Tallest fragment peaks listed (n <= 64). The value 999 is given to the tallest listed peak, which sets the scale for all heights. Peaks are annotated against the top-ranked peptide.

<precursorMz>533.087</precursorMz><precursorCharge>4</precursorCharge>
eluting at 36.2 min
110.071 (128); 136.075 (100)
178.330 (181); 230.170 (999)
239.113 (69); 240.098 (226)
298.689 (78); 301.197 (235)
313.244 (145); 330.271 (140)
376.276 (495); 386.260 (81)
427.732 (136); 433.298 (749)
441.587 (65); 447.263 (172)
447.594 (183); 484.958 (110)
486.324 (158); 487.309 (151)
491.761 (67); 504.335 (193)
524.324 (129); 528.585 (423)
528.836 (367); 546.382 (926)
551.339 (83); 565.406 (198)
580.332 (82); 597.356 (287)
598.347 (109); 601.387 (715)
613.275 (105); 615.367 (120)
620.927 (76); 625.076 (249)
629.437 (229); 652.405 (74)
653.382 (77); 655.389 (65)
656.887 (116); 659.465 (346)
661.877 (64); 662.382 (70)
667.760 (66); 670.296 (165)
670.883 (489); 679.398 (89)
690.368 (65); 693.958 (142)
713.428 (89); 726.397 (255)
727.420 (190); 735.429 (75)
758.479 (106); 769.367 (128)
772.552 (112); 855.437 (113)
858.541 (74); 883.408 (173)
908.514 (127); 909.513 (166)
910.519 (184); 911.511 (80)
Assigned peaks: 376.276 -> y1, 433.298 -> y2, 546.382 -> y3, 659.465 -> y4, 772.552 -> y5, 565.406 -> y6^2, 629.437 -> y7^2, 693.958 -> y8^2, 758.479 -> y9^2, 625.076 -> y10^3, 667.760 -> y11^3, 679.398 -> b7^2, 620.927 -> y7-17^2, 239.113 -> b2-18, 240.098 -> b2-17, 597.356 -> b3-17, 298.689 -> b3-18^2, 726.397 -> b4-17, 855.437 -> b5-17, 427.732 -> b5-18^2, 491.761 -> b6-18^2, 670.883 -> b7-17^2, 727.420 -> b8-17^2, 528.585 -> parent-18^4, 528.836 -> parent-17^4, 486.324 -> internal-QK[TMT6plex], 487.309 -> internal-K[TMT6plex]E, 615.367 -> internal-QK[TMT6plex]E, 230.170 -> cleaved tag
Proposed sequence: QQK[TMT6plex]EEQK[TMT6plex]IILGK[TMT6plex] (confidence 99%)
Chemical formula: C87[13C]12H172N21[15N]3O26 | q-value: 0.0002 | From protein: Arginine and glutamate-rich protein 1 (ARGLU1, Q9NWB6) | Protein's organism: Homo sapiens | Observed mass: 2128.319 Da | Order not fixed by the main ion series: none

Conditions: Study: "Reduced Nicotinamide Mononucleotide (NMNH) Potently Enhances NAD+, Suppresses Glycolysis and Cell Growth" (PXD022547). Sample organism: Homo sapiens. Recorded for this sample: material: cultured cells. Digestion was done with trypsin. Instrument = Orbitrap Fusion Lumos; fragmentation = HCD.